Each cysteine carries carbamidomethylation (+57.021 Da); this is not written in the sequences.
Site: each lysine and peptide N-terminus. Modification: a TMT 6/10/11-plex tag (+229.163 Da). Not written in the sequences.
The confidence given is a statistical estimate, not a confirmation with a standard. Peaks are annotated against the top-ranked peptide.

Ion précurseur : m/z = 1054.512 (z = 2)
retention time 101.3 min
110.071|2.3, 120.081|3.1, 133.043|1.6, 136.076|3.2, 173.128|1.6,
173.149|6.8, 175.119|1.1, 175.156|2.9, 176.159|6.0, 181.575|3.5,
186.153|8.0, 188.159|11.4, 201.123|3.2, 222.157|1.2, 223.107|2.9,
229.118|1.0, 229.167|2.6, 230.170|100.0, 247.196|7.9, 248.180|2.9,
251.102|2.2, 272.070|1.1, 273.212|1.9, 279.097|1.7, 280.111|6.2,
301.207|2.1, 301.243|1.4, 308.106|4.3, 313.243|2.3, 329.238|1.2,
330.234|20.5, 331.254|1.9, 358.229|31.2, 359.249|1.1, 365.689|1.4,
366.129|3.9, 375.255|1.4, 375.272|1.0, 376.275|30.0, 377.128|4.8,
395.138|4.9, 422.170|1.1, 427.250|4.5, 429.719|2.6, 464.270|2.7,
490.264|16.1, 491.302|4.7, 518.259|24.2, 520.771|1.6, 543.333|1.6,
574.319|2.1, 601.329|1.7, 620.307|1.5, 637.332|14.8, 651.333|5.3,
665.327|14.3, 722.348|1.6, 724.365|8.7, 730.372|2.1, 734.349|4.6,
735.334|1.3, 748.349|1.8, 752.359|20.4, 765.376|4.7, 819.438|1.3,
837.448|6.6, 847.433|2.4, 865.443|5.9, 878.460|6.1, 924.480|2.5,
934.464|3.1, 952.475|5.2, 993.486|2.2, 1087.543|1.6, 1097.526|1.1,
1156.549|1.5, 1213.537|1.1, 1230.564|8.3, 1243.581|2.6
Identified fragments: [(230.17, "tag ion"), (358.23, "b1"), (376.28, "y1"), (518.26, "b2"), (330.23, "a1"), (752.36, "b4"), (490.26, "a2"), (637.33, "a3"), (665.33, "b3"), (724.37, "a4"), (1230.56, "b8"), (837.45, "a5"), (280.11, "internal CF-28"), (878.46, "y5"), (865.44, "b5"), (651.33, "y3"), (952.48, "b6"), (395.14, "internal CFS"), (377.13, "internal CFS-18"), (491.30, "y2"), (765.38, "y4"), (734.35, "b4-18"), (308.11, "internal CF"), (366.13, "internal SYD"), (201.12, "internal SL"), (136.08, "immonium Y"), (934.46, "b6-18"), (120.08, "immonium F"), (223.11, "internal SY-28"), (1243.58, "y8"), (924.48, "a6"), (847.43, "b5-18"), (993.49, "y6"), (251.10, "internal SY"), (748.35, "y4-17"), (279.10, "internal YD"), (173.13, "internal SL-28"), (133.04, "immonium C(cam)"), (722.35, "y10(2+)"), (1156.55, "y7"), (735.33, "b4-17"), (359.25, "y1-17"), (1097.53, "b7-18"), (1213.54, "b8-17"), (229.12, "internal DL")]
Suggested sequence: QCFSLSYDLNCDK - 0.99
Monoisotopic mass: 2107.0120 Da
Share of listed intensity explained: 80%
Bond coverage: 12 of 12
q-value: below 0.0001
From protein: Mitofusin-2 (Mfn2, Q80U63)
Protein positions: 520-532
Taxon: Mus musculus
Order taken from the database: none

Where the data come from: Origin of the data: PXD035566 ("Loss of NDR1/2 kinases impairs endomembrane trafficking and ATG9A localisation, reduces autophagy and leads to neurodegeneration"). The sample is from Mus musculus. Experimental condition: strain: C57BL/6J background; material: hippocampus; time: postnatal day 20; extract: total proteome (phospho-enrichment flow-through), high-pH reversed-phase fraction; tmt mix: 5 control and 5 Ndr1/2 double knockout hippocampi; fraction: high-pH fraction 4. enzyme=trypsin. For these measurements the instrument was Orbitrap Eclipse and fragmentation was done by HCD.